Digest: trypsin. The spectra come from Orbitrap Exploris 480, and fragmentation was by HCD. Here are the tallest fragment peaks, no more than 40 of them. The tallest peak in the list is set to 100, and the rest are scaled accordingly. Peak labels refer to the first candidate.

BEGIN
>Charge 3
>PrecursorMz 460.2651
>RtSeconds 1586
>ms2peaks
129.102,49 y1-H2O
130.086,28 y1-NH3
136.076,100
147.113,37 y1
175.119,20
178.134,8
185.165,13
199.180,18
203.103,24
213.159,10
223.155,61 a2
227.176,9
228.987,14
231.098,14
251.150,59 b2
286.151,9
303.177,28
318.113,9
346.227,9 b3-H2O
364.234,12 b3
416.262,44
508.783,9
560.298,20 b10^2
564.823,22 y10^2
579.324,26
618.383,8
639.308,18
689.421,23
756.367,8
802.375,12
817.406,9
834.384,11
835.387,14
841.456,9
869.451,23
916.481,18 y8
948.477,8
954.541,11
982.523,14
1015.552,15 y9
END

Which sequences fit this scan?
HLIVVDRDGNLK
Estimated probability: 0.99
Further peaks fit a co-eluting peptide: LAHTTDYYIQR (3+, m/z 460.90): 175.119 y1, 303.177 y2, 416.262 y3, 579.324 y4, 639.308 b6, 802.375 b7